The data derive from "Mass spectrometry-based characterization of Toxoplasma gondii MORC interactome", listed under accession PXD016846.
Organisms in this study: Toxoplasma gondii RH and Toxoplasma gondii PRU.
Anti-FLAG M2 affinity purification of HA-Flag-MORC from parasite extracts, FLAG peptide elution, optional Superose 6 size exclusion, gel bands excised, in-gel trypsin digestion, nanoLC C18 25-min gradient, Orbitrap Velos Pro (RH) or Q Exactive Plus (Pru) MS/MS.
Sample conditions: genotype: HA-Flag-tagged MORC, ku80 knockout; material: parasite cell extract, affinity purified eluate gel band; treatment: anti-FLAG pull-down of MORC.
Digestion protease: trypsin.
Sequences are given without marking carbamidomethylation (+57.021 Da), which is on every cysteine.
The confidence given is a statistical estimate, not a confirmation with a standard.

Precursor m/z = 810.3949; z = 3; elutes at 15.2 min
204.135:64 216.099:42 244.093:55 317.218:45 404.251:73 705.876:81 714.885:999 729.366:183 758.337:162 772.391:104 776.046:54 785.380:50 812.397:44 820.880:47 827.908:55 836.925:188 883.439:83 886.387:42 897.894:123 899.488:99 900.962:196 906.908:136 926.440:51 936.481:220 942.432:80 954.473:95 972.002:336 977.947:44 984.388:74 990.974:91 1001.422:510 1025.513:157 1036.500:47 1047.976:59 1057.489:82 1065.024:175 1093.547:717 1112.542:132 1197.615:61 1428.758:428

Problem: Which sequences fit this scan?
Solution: NEGGEAAKEDPFREPANAAASLGK (secure, 99%)

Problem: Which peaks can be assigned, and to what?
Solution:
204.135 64 y(2)
216.099 42 a(2)
244.093 55 b(2)
317.218 45 y(3)
404.251 73 y(4)
705.876 81 y(14)-H2O(2+)
714.885 999 y(14)(2+)
729.366 183 y(22)(3+)
758.337 162 none
772.391 104 y(15)(2+)
776.046 54 none
785.380 50 none
812.397 44 none
820.880 47 none
827.908 55 y(16)-H2O(2+)
836.925 188 y(16)(2+)
883.439 83 none
886.387 42 b(9)
897.894 123 b(17)-H2O(2+)
899.488 99 y(10)
900.962 196 y(17)(2+)
906.908 136 b(17)(2+)
926.440 51 none
936.481 220 y(18)(2+)
942.432 80 b(18)(2+)
954.473 95 none
972.002 336 y(19)(2+)
977.947 44 b(19)(2+)
984.388 74 b(10)-NH3
990.974 91 none
1001.422 510 b(10)
1025.513 157 none
1036.500 47 none
1047.976 59 b(21)-H2O(2+)
1057.489 82 none
1065.024 175 y(21)(2+)
1093.547 717 y(22)(2+)
1112.542 132 none
1197.615 61 none
1428.758 428 y(14)